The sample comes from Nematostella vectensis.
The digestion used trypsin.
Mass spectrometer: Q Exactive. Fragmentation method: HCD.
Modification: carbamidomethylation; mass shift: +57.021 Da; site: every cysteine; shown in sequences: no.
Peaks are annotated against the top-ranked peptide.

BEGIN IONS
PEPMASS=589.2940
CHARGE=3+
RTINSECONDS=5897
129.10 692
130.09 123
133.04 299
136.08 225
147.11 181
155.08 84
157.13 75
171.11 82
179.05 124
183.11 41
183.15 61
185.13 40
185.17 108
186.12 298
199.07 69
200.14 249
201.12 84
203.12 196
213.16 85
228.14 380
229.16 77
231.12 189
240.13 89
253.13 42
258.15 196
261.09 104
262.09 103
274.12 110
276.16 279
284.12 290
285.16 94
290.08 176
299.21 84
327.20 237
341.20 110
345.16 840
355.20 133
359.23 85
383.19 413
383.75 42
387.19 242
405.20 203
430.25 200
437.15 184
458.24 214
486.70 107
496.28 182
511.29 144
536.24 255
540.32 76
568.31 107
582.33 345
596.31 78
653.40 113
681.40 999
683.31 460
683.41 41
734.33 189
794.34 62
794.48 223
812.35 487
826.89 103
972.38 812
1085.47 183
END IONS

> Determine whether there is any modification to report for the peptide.
No modification to report.

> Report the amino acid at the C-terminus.
Lysine (K)

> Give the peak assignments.
681.40 b7, 972.38 y7, 129.10 y1-H2O, 812.35 y6, 683.31 y5, 383.19 internal-PGEV, 582.33 b6, 133.04 Imm-C(cam), 186.12 internal-GK, 284.12 internal-PGE, 276.16 y2, 536.24 y4, 387.19 y3-H2O, 794.48 b8, 405.20 y3, 258.15 y2-H2O, 734.33 y12^2+, 437.15 internal-CEF, 1085.47 y8, 496.28 internal-PGEVI, 147.11 y1, 290.08 internal-CE, 130.09 y1-NH3, 653.40 a7, 341.20 b7^2+, 274.12 internal-IC, 185.17 internal-VI-CO, 486.70 y7^2+, 261.09 internal-ME, 826.89 y14^2+, 262.09 internal-CE-CO, 213.16 internal-VI, 299.21 b3, 155.08 internal-PG, 171.11 b2, 794.34 y6-H2O

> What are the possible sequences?
IGKPGEVICEFMEEK
Estimated probability: 0.99
Other candidates: none found

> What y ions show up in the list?
y1, y2, y3, y4, y5, y6, y7, y8, y12 and y14.

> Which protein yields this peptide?
UspA domain-containing protein (NEMVEDRAFT_v1g246422, A7SNQ4), residues 99 to 113.

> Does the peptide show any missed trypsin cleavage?
None.

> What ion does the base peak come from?
m/z 681.40: b7, the first 7 residues (IGKPGEV), charge 1+.